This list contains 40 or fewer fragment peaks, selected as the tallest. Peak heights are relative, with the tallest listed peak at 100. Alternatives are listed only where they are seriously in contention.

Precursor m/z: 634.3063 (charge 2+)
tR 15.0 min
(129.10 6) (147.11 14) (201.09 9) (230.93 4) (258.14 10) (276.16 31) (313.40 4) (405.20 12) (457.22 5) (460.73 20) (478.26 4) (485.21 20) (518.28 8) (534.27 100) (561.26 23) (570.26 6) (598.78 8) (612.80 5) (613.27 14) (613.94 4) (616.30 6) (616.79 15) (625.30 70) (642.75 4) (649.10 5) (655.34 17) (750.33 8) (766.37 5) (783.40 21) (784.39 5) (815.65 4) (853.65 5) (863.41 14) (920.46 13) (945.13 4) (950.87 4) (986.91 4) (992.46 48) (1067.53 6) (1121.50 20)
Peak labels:
147.11  y1+
276.16  y2+
405.20  y3+
518.28  y4+
655.34  y5+
783.40  y6+
920.46  y7+
460.73  y7++
1067.53  y8+
534.27  y8++
598.78  y9++
201.09  b2+
485.21  b4+
613.27  b5+
750.33  b6+
863.41  b7+
992.46  b8+
1121.50  b9+
561.26  b9++
129.10  y1-H2O+
258.14  y2-H2O+
766.37  y6-NH3+
457.22  a4+
625.30  p-H2O++
Peptide candidates: {"AEFHQHLEEK": "99%"}
Modified residues: none
Precursor mass error: -1.0 ppm
Matched intensity: 86%
Bonds covered: 9 of 9
Order taken from the database: none

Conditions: Recorded for this sample: run type: standard. Method used for fragmentation: HCD. The peptides are synthetic standards.